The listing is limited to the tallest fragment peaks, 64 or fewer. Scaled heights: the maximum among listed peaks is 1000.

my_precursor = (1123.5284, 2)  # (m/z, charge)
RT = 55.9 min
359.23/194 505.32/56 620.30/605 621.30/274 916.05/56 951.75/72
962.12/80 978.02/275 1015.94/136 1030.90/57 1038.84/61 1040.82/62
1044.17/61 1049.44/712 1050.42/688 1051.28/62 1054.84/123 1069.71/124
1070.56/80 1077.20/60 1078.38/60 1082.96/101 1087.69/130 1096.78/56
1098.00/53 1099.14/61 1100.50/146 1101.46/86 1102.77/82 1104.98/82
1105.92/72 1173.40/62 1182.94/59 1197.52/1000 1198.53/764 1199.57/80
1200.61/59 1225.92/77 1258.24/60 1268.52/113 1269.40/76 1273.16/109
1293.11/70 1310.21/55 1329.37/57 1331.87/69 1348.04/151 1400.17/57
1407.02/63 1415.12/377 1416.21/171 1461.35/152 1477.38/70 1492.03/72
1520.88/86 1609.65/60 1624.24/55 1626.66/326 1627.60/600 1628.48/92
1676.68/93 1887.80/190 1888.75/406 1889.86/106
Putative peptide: K[+229.1629]FDGPC[+57.0215]DPC[+57.0215]QGALPDPSR [tentative, 45%]; or [+229.1629]-KFDGPC[+57.0215]DPC[+57.0215]QGALPDPSR [speculative, 35%]
Same sequence; the site is what is uncertain.
Observed mass: 2245.042 Da
Ions assigned for the first candidate: 359.23: y3 +PSR | 1100.50: y10 | 1197.52: y11 +P | 1626.66: y15 | 1888.75: y17 +FD | 505.32: b2 +K[+229.1629]F | 620.30: b3 +D | 1049.44: b7 | 1887.80: b15 | 1609.65: y15-NH3 | 621.30: b3 13C | 1101.46: y10 13C | 1198.53: y11 13C | 1889.86: y17 13C

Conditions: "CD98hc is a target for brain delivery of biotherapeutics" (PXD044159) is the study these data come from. Organism of origin: Homo sapiens. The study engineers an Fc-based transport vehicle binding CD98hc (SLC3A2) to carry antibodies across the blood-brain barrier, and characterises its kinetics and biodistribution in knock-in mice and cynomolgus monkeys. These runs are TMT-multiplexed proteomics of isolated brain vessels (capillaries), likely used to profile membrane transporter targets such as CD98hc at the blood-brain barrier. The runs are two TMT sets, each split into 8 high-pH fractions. Proteolysis was carried out with trypsin. Spectra were acquired by CID fragmentation; the instrument was Orbitrap Fusion. MS2 resolution: low (0.5 m/z tolerance).